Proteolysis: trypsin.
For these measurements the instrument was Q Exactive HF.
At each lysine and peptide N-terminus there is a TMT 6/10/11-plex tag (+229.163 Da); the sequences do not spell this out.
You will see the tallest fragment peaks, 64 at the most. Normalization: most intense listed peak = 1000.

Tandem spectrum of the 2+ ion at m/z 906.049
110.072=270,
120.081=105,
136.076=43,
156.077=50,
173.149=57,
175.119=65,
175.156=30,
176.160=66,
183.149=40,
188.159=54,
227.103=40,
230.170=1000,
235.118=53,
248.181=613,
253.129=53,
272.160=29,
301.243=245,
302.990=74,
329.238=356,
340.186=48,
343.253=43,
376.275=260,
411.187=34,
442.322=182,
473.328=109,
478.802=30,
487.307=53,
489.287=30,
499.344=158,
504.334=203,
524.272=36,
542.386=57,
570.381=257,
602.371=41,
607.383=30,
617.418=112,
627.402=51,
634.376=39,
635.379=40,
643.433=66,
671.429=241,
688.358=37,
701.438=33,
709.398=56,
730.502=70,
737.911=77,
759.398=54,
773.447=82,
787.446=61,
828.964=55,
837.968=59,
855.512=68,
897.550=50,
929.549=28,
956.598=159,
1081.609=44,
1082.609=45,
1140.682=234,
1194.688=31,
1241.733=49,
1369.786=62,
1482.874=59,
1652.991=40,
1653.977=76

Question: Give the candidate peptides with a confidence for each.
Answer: VLGATPSPELIQK
Probability: 99%

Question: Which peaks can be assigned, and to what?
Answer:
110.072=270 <unassigned>,
120.081=105 <unassigned>,
136.076=43 <unassigned>,
156.077=50 <unassigned>,
173.149=57 <unassigned>,
175.119=65 <unassigned>,
175.156=30 <unassigned>,
176.160=66 <unassigned>,
183.149=40 <unassigned>,
188.159=54 <unassigned>,
227.103=40 <internal PE>,
230.170=1000 <whole tag>,
235.118=53 <unassigned>,
248.181=613 <unassigned>,
253.129=53 <unassigned>,
272.160=29 <unassigned>,
301.243=245 <a1>,
302.990=74 <unassigned>,
329.238=356 <b1>,
340.186=48 <internal PEL>,
343.253=43 <unassigned>,
376.275=260 <y1>,
411.187=34 <internal PSPE>,
442.322=182 <b2>,
473.328=109 <unassigned>,
478.802=30 <y6 2+>,
487.307=53 <y2-NH3>,
489.287=30 <unassigned>,
499.344=158 <b3>,
504.334=203 <y2>,
524.272=36 <internal PSPEL>,
542.386=57 <a4>,
570.381=257 <b4>,
602.371=41 <unassigned>,
607.383=30 <unassigned>,
617.418=112 <y3>,
627.402=51 <unassigned>,
634.376=39 <unassigned>,
635.379=40 <unassigned>,
643.433=66 <a5>,
671.429=241 <b5>,
688.358=37 <unassigned>,
701.438=33 <unassigned>,
709.398=56 <unassigned>,
730.502=70 <y4>,
737.911=77 <unassigned>,
759.398=54 <unassigned>,
773.447=82 <unassigned>,
787.446=61 <unassigned>,
828.964=55 <unassigned>,
837.968=59 <unassigned>,
855.512=68 <b7>,
897.550=50 <p-NH3 2+>,
929.549=28 <unassigned>,
956.598=159 <y6>,
1081.609=44 <b9>,
1082.609=45 <b9 M+1>,
1140.682=234 <y8>,
1194.688=31 <b10>,
1241.733=49 <y9>,
1369.786=62 <y11>,
1482.874=59 <y12>,
1652.991=40 <unassigned>,
1653.977=76 <unassigned>

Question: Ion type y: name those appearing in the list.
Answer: y1, y2, y3, y4, y6, y8, y9, y11 and y12.

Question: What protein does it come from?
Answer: Aminopeptidase (NPEPPS, A0A5F5PJE0), residues 824 to 836.

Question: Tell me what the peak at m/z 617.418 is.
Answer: What appears at m/z 617.418 is y3, namely the last 3 residues (IQK), charge 1+.

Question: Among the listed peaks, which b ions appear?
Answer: b1, b2, b3, b4, b5, b7, b9 and b10.